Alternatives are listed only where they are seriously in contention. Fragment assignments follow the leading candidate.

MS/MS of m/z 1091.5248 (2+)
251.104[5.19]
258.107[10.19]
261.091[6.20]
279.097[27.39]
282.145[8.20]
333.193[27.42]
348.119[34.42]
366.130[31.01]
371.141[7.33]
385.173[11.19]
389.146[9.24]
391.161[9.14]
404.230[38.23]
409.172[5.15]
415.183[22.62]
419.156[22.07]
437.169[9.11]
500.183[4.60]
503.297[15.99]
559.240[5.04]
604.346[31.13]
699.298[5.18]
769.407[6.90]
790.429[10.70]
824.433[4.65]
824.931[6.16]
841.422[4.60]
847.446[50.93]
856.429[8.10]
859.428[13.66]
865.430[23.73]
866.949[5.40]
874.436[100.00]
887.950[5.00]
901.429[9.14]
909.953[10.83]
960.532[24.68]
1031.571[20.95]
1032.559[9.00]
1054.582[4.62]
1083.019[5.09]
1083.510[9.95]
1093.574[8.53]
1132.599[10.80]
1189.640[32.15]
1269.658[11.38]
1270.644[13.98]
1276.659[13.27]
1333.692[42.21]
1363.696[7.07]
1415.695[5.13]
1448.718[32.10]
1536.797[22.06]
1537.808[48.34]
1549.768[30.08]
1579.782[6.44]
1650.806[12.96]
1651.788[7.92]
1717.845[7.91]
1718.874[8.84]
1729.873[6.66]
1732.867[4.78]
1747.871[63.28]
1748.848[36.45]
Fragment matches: 258.107: b2 | 371.141: b3-H2O | 389.146: b3 | 500.183: b4-H2O | 824.433: y15-NH3²⁺ | 824.931: y15-NH3²⁺+i | 841.422: y7 | 1083.019: precursor-NH3²⁺ | 1269.658: y11 | 1536.797: y14
Potential peptides:
- EQMEQPAVTDVLELTHDAR: fairly high, 90%
Modifications: none
Chemical formula: C91H148N26O34S
Share of listed intensity explained: 8%
Cleavages seen: 5 of 18
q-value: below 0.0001
Protein: Uncharacterized protein (MXAN_6198, Q1CZ44)
Residues: 276-294
Organism: Myxococcus xanthus
Order taken from the database: E1-Q2, E4-Q5, P6-V8, T9-L12, E13-R19

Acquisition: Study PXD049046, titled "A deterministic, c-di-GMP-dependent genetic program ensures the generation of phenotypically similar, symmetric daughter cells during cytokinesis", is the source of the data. Biological source: Myxococcus xanthus. Sample details: material: cells; treatment: biotin 100 µM and cephalexin 35 µg/ml; time: 4 h; medium: 1% CTT liquid medium; extract: streptavidin enrichment of biotinylated proteins, on-bead tryptic digest. The digest was prepared with trypsin. The instrument was Orbitrap Exploris 480, and the fragmentation method was HCD.